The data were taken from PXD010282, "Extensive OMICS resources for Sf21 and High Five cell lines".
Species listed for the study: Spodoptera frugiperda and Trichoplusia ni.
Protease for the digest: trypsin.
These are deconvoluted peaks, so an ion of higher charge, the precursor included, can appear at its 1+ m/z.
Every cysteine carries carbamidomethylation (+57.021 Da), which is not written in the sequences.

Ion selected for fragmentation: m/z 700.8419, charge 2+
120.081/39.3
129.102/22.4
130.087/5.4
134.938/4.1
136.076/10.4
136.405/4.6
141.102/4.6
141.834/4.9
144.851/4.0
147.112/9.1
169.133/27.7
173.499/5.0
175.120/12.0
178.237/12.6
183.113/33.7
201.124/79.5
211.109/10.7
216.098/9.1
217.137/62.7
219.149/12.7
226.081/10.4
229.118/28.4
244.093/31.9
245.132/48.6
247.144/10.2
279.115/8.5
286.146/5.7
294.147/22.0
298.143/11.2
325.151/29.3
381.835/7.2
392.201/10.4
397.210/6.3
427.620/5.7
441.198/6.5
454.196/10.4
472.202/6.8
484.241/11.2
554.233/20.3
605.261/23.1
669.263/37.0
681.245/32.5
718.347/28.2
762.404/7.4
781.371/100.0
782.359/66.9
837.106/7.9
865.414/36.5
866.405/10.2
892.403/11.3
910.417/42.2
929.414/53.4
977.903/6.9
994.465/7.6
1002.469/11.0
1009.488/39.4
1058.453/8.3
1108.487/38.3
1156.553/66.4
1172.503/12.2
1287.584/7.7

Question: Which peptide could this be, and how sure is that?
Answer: IMFVEPAESYSK, near certain

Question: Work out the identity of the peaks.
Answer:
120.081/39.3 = immonium F
129.102/22.4 = y1-H2O
130.087/5.4 = y1-NH3
134.938/4.1 = ?
136.076/10.4 = immonium Y
136.405/4.6 = ?
141.102/4.6 = ?
141.834/4.9 = ?
144.851/4.0 = ?
147.112/9.1 = y1
169.133/27.7 = ?
173.499/5.0 = ?
175.120/12.0 = ?
178.237/12.6 = ?
183.113/33.7 = ?
201.124/79.5 = ?
211.109/10.7 = ?
216.098/9.1 = ?
217.137/62.7 = a2
219.149/12.7 = ?
226.081/10.4 = ?
229.118/28.4 = ?
244.093/31.9 = ?
245.132/48.6 = b2
247.144/10.2 = ?
279.115/8.5 = ?
286.146/5.7 = ?
294.147/22.0 = ?
298.143/11.2 = internal-EPA
325.151/29.3 = ?
381.835/7.2 = ?
392.201/10.4 = b3
397.210/6.3 = y3
427.620/5.7 = ?
441.198/6.5 = ?
454.196/10.4 = ?
472.202/6.8 = ?
484.241/11.2 = y4
554.233/20.3 = ?
605.261/23.1 = ?
669.263/37.0 = ?
681.245/32.5 = ?
718.347/28.2 = ?
762.404/7.4 = ?
781.371/100.0 = y7
782.359/66.9 = ?
837.106/7.9 = ?
865.414/36.5 = ?
866.405/10.2 = ?
892.403/11.3 = y8-H2O
910.417/42.2 = y8
929.414/53.4 = ?
977.903/6.9 = ?
994.465/7.6 = ?
1002.469/11.0 = ?
1009.488/39.4 = y9
1058.453/8.3 = ?
1108.487/38.3 = ?
1156.553/66.4 = y10
1172.503/12.2 = ?
1287.584/7.7 = y11

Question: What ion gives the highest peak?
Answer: What appears at m/z 781.371 is y7, namely the last 7 residues (PAESYSK), charge 1+.

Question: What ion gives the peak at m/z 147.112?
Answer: m/z 147.112 corresponds to y1, i.e. the last residue (K), charge 1+.